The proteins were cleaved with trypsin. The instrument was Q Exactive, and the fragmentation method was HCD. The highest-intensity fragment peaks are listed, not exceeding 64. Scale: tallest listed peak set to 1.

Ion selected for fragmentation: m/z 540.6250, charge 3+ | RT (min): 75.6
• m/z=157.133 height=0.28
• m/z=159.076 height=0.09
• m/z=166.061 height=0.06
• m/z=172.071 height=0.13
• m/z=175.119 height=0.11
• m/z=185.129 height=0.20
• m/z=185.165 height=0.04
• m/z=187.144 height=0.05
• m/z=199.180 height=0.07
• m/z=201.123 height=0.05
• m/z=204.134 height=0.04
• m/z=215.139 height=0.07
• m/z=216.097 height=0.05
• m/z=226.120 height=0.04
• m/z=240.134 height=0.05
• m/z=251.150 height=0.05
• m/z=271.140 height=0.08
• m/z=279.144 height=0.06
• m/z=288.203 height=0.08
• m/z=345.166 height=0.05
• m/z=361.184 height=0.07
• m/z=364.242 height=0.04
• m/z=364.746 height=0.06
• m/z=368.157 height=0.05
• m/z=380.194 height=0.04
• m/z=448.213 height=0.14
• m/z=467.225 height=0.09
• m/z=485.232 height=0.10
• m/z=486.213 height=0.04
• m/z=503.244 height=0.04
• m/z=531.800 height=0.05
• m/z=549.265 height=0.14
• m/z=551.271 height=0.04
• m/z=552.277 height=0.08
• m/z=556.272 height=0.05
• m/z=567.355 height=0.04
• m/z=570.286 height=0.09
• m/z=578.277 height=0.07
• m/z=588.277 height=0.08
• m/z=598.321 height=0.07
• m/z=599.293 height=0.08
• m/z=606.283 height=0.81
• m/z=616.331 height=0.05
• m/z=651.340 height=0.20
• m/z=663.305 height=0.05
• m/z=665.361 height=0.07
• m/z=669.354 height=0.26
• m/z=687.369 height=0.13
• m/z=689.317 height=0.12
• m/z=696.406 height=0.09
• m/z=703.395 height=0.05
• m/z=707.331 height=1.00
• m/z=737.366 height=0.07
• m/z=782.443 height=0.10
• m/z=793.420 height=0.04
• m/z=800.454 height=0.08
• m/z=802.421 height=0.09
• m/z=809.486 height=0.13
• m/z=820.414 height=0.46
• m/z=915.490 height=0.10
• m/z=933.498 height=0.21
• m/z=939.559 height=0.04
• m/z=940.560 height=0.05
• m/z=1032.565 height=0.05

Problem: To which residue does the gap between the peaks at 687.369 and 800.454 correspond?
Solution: A difference of 113.085 is observed; it matches leucine or isoleucine (L/I), residue mass 113.084.

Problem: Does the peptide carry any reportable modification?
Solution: None.

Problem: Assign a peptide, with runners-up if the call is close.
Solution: LASAGSTVIITGTSGER [0.99]

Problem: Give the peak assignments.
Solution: 175.12 [y(1)] | 361.18 [y(3)] | 448.21 [y(4)] | 549.27 [y(5)] | 606.28 [y(6)] | 707.33 [y(7)] | 820.41 [y(8)] | 933.50 [y(9)] | 1032.57 [y(10)] | 185.13 [b(2)] | 687.37 [b(8)] | 800.45 [b(9)] | 216.10 [y(4)-NH3(2+)] | 588.28 [y(6)-H2O] | 689.32 [y(7)-H2O] | 345.17 [y(7)-H2O(2+)] | 915.49 [y(9)-H2O] | 570.29 [b(7)-H2O] | 669.35 [b(8)-H2O] | 782.44 [b(9)-H2O] | 157.13 [a(2)] | 159.08 [internal AS] | 187.14 [internal IT-CO] | 201.12 [internal TV] | 215.14 [internal IT]

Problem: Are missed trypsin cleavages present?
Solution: Zero missed sites.

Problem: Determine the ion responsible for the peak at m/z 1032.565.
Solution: m/z: 1032.565 | Ion: y(10) | Description: the last 10 residues (VIITGTSGER), charge 1+

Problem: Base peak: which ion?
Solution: The peak at m/z 707.331 is assigned to y(7), which represents the last 7 residues (TGTSGER), charge 1+.

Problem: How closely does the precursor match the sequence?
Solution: m/z calculated: 540.6248. Resulting error: +0.3 ppm.